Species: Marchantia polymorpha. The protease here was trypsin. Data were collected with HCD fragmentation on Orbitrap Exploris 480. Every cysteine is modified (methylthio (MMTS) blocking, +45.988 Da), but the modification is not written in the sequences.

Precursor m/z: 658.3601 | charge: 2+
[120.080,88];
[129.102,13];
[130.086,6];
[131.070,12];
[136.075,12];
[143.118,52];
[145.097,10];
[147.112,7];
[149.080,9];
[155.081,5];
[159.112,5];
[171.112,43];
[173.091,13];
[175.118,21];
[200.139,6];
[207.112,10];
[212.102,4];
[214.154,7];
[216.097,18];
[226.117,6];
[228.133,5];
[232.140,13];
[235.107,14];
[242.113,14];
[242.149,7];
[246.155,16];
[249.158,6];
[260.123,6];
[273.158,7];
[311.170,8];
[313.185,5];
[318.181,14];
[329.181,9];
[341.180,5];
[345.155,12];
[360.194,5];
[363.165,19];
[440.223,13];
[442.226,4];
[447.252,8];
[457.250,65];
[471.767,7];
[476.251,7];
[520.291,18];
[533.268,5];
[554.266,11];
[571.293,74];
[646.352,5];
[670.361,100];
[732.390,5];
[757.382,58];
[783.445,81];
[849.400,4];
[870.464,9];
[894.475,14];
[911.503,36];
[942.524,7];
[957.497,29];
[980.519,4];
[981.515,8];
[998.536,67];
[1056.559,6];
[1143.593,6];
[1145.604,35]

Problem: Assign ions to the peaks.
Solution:
| m/z | ion |
|---|---|
| 175.118 | y1 +R |
| 232.140 | y2 +G |
| 360.194 | y3 +Q |
| 457.250 | y4 +P |
| 571.293 | y5 +N |
| 670.361 | y6 +V |
| 783.445 | y7 +L |
| 911.503 | y8 +Q |
| 998.536 | y9 +S |
| 1145.604 | y10 +F |
| 171.112 | b2 +AV |
| 318.181 | b3 +F |
| 533.268 | b5 +SQ |
| 646.352 | b6 +L |
| 440.223 | y4-NH3 |
| 554.266 | y5-NH3 |
| 894.475 | y8-NH3 |
| 980.519 | y9-H2O |
| 981.515 | y9-NH3 |
| 143.118 | a2 |
| 207.112 | int FS-CO |
| 212.102 | int NP |
| 214.154 | int QL-CO |
| 216.097 | int SQ |
| 226.117 | int PQ |
| 235.107 | int FS |
| 242.149 | int QL |
| 311.170 | int VNP |
| 329.181 | int SQL |
| 345.155 | int FSQ-H2O |
| 363.165 | int FSQ |
| 476.251 | int FSQL |
| 120.080 | immonium F |

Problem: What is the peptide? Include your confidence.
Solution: AVFSQLVNPQGR
Reliability: high, 99%

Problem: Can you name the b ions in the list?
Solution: b2, b3, b5 and b6.

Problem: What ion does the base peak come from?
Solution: m/z: 670.361 | Ion: y6 | Description: the last 6 residues (VNPQGR), charge 1+

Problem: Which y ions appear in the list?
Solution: y1, y2, y3, y4, y5, y6, y7, y8, y9 and y10.